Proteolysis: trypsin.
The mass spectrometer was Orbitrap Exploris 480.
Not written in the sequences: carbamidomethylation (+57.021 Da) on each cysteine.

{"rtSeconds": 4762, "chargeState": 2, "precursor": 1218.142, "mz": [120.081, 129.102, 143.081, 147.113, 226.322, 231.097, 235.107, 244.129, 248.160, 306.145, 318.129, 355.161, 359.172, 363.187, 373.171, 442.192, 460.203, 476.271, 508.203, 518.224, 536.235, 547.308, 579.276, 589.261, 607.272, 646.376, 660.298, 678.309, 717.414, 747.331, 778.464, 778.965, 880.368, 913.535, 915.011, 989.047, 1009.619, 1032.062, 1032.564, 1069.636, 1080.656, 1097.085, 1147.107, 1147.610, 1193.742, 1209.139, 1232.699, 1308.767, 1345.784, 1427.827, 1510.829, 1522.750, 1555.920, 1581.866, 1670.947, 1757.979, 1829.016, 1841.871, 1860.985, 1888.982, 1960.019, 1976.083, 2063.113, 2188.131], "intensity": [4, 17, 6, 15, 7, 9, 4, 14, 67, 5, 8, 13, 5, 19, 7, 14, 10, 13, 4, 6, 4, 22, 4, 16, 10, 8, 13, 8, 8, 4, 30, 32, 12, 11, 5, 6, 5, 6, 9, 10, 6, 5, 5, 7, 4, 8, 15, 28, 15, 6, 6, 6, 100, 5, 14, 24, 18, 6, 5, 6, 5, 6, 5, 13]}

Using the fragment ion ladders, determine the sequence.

The neutral mass of the precursor (m/z 1218.142, 2+) is 2434.269 Da.

Take water plus a proton (19.018) as the start and read the y series from the C-terminus:
y1 147.113: +128.095 = K
y2 248.160: +101.047 = T
y3 363.187: +115.027 = D
y4 476.271: +113.084 = L/I
y5 547.308: +71.037 = A
y6 646.376: +99.068 = V
y7 717.414: +71.038 = A
y9 913.535: +196.121 = a gap that could be P + V
y10 1069.636: +156.101 = R
y11 1232.699: +163.063 = Y
y12 1345.784: +113.085 = L/I
y14 1555.920: +210.136 = a gap that could be L/I + P
y15 1670.947: +115.027 = D
y16 1757.979: +87.032 = S
y17 1829.016: +71.037 = A
y18 1976.083: +147.067 = F
y19 2063.113: +87.030 = S
Spacing between the final y ion and MH+: 372.16 = tentatively W + W

b-ion ladder, read starting at the N-terminus, from a single proton (1.007):
b2 143.081: +142.074 = tentatively A + A
b3 244.129: +101.048 = T
b4 373.171: +129.042 = E
b5 460.203: +87.032 = S
b6 607.272: +147.069 = F
b7 678.309: +71.037 = A
b9 880.368: +202.059 = a gap that could be A + M, or D + S
b? 1522.750: +642.382 = a stretch of undetermined residues
b? 1888.982: +366.232 = a stretch of undetermined residues
b? 1960.019: +71.037 = A
b? 2188.131: +228.112 = a gap that could be D + L/I, or E + V, or M + P
Between the last b ion and the whole peptide (MH+ - H2O): 229.14 = a gap that could be K + T

Reading, N- to C-terminus: [142.074]TESFASD[210.136]LYR[196.121]AVALDTK (unresolved stretches are given as masses). I and L are not distinguished.

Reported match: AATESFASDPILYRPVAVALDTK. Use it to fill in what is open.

AA weighs 142.074, for the gap of 142.074.
PI weighs 210.137, for the gap of 210.136.
PV weighs 196.121, for the gap of 196.121.
Its calculated mass is 2434.274 Da, and the precursor gives 2434.269.

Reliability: 0.99
Peak identities: 120.081 F immonium | 129.102 y1-H2O | 143.081 b2 | 147.113 y1 | 231.097 internal TE | 235.107 internal SF | 244.129 b3 | 248.160 y2 | 306.145 internal SFA | 318.129 internal TES | 355.161 b4-H2O | 363.187 y3 | 373.171 b4 | 442.192 b5-H2O | 460.203 b5 | 476.271 y4 | 547.308 y5 | 579.276 a6 | 589.261 b6-H2O | 607.272 b6 | 646.376 y6 | 660.298 b7-H2O | 678.309 b7 | 717.414 y7 | 747.331 b8-H2O | 778.464 y14(2+) | 778.965 y14(2+) iso1 | 880.368 b9 | 913.535 y9 | 915.011 y17(2+) | 1032.062 y19(2+) | 1032.564 y19(2+) iso1 | 1069.636 y10 | 1147.107 y21(2+) | 1147.610 y21(2+) iso1 | 1209.139 p-H2O(2+) | 1232.699 y11 | 1345.784 y12 | 1522.750 b14 | 1555.920 y14 | 1670.947 y15 | 1757.979 y16 | 1829.016 y17 | 1860.985 a18 | 1888.982 b18 | 1960.019 b19 | 1976.083 y18 | 2063.113 y19 | 2188.131 b21